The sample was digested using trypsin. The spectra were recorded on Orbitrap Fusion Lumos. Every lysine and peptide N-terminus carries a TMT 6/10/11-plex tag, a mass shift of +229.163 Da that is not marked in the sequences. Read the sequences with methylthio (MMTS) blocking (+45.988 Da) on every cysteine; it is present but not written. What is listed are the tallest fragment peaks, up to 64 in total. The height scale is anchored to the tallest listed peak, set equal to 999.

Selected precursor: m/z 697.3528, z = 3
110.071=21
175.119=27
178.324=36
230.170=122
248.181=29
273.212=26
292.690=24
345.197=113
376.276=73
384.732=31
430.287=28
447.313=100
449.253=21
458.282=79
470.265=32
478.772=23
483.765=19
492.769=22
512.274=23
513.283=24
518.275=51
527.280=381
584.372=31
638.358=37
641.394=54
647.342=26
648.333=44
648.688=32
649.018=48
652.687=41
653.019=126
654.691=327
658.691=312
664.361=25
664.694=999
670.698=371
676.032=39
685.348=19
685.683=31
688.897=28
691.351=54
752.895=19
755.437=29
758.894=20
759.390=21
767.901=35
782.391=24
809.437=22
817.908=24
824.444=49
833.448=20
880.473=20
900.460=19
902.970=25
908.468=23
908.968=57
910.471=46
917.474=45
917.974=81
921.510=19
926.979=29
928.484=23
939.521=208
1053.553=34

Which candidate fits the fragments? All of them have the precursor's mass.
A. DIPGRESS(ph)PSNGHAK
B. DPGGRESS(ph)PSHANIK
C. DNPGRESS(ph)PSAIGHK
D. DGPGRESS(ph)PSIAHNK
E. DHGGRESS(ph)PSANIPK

Option A, DIPGRESS(ph)PSNGHAK. The matched b and y ions number 13 for A, 3 for B, 2 for C, 3 for D and 2 for E.

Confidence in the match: 0.95
Peaks accounted for:
imm H	110.07
whole tag	230.17
y3^2	292.69
b1	345.20
y1	376.28
b5^2	384.73
a2	430.29
y2	447.31
b6^2	449.25
b2	458.28
y7^2	470.27
b7-H2O^2	483.77
b7^2	492.77
b8-H3PO4^2	527.28
y3	584.37
y4	641.39
precursor-H3PO4^3	664.69
precursor-H2O^3	691.35
y5	755.44
y13-H3PO4^2	767.90
b6-NH3	880.47
y7-H2O	921.51
y7	939.52
b8-H3PO4	1053.55